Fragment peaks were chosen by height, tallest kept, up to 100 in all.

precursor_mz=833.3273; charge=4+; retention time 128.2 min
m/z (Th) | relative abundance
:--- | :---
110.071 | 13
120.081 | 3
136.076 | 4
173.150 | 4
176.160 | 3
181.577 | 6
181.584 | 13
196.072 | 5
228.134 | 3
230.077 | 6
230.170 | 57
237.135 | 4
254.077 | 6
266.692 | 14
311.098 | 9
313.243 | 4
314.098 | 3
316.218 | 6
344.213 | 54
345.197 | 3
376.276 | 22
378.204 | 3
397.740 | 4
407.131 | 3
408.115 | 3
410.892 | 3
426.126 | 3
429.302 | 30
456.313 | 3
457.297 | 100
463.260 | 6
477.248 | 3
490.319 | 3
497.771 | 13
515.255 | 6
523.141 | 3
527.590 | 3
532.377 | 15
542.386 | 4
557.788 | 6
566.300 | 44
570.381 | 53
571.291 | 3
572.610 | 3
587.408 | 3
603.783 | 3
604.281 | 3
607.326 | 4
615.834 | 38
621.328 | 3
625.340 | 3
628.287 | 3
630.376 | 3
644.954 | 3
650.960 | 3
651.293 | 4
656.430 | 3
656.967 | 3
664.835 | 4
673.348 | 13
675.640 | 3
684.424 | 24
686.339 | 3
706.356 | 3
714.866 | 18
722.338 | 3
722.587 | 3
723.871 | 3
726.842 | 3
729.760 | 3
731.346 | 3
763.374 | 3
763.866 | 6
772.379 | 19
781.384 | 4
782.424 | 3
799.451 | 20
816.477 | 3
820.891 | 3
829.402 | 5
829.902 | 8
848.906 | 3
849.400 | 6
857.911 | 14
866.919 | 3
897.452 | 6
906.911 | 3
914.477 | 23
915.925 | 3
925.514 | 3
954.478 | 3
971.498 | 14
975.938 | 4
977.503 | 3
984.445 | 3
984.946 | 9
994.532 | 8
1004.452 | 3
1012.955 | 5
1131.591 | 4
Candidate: (+229.16)-NILNDDGS(+79.97)S(+79.97)DGNDT(+79.97)DVHS(+79.97)MFDRK(+229.16)
Reliability: very likely, 95%
PTMs: a TMT 6/10/11-plex tag on the N-terminus, phosphorylation on S8, phosphorylation on S9, phosphorylation on T14, phosphorylation on S18 and a TMT 6/10/11-plex tag on K23; Chemical formula: C118[13C]8H202N34[15N]2O59P4S; Theoretical neutral mass: 3329.2793 Da; Error: +0.2 ppm; Matched intensity: 68%; Bond coverage: 12 of 22; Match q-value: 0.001; Protein match: cAMP-dependent protein kinase regulatory subunit (PF3D7_1223100, Q7KQK0); Position in protein: 106-128; Measured neutral mass: 3329.280 Da
Marked peaks:
ion	m/z
imm H	110.071
imm F	120.081
internal-LN	228.134
internal-ND	230.077
whole tag	230.170
internal-VH	237.135
y2++	266.692
a1	316.218
b1	344.213
y1	376.276
y4++	397.740
a2	429.302
b2	457.297
y5++	463.260
y6-H3PO4++	497.771
y2	532.377
a3	542.386
y7-H3PO4++	566.300
b3	570.381
y8-H3PO4++	615.834
y3-NH3	630.376
a4	656.430
y9-H3PO4++	673.348
b4	684.424
y9++	722.338
b5-NH3	782.424
b5	799.451
b6-NH3	897.452
b6	914.477
y5	925.514
b7-NH3	954.478
b7	971.498
y6-H3PO4	994.532
y7-H3PO4	1131.591

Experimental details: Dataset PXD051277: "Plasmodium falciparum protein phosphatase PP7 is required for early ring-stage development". Sampled organism(s): Plasmodium falciparum 3D7. The sample: strain: 3D7 DiCre PP7-HA:loxP; material: schizonts (saponin-lysed parasite pellet); medium: RPMI 1640 with Albumax II in human erythrocytes; extract: SMOAC phosphopeptide enrichment, basic reversed-phase fractionation; tmt channels: vehicle (DMSO) vs rapamycin-induced PP7 disruption, 5 each; fraction: fraction 4. Peptides were produced with trypsin as the protease. MS instrument: Orbitrap Eclipse | fragmentation: HCD.